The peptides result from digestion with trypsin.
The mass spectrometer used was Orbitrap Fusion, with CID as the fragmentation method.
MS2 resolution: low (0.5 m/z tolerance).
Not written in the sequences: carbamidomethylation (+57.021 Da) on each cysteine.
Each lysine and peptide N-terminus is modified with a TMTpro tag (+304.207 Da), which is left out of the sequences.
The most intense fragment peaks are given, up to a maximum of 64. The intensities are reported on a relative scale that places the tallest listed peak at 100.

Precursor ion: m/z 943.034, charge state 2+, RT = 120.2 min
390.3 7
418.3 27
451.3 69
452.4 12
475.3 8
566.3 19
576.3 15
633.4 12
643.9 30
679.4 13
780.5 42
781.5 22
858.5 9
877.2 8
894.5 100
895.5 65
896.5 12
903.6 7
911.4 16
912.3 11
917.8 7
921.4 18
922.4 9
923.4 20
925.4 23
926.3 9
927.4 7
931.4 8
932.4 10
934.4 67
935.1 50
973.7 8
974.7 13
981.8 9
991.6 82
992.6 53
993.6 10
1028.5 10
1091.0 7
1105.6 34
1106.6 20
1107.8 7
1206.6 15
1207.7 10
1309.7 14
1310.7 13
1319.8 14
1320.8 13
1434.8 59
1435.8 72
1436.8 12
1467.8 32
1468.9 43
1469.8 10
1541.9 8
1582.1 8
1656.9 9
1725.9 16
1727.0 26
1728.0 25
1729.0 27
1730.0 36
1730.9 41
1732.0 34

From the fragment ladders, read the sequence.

The neutral mass of the precursor (m/z 943.034, 2+) is 1884.053 Da.

Here is the y series, read from the C-terminus and starting from water plus a proton (19.018):
y1 451.3: +432.3 = K(+304.21)
y2 566.3: +115.0 = D
y3 679.4: +113.1 = L/I
y? 991.6: +312.2 = a gap consistent with R + R
y? 1105.6: +114.0 = N
y? 1309.7: +204.1 = maybe F + G, or G + M(+15.99); order not shown
y? 1467.8: +158.1 = maybe A + S, or G + T; order not shown
The last y ion falls 417.3 short of MH+, which corresponds to L/I with the terminal +304.21

b series, read from the N-terminus, starting from a proton (1.007):
b1 418.3: +417.3 = L/I with the terminal +304.21
b2 475.3: +57.0 = G
b3 576.3: +101.0 = T
b4 633.4: +57.1 = G
b? 1206.6: +573.2 = an unassigned stretch
b? 1319.8: +113.2 = L/I
b? 1434.8: +115.0 = D
Remaining mass between the last b ion and MH+ - H2O: 432.3 = K(+304.21)

Between the cleavages of b 633.4 and y 1105.6, by the precursor mass: 147.1 = F

Combined: LGTGFN[312.2 Da]LDK. These steps give only the mass of each gap. L = Leu or Ile.

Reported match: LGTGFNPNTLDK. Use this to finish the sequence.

Gap 312.2 -> PNT (312.143)
Whole peptide: calculated 1884.060 Da, measured 1884.053.

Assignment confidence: firm, 99%
Assignments:
451.3  y1 +K
566.3  y2 +D
679.4  y3 +L
991.6  y6 +PNT
1105.6  y7 +N
1309.7  y9 +GF
1467.8  y11 +GT
418.3  b1 +L
475.3  b2 +G
576.3  b3 +T
633.4  b4 +G
1206.6  b9
1319.8  b10 +L
1434.8  b11 +D
390.3  a1
780.5  y4 or b5
894.5  y5 or b6
934.4  parent-H2O²⁺
452.4  y1 iso1
992.6  y6 iso1
1106.6  y7 iso1
1207.7  b9 iso1
1310.7  y9 iso1
1320.8  b10 iso1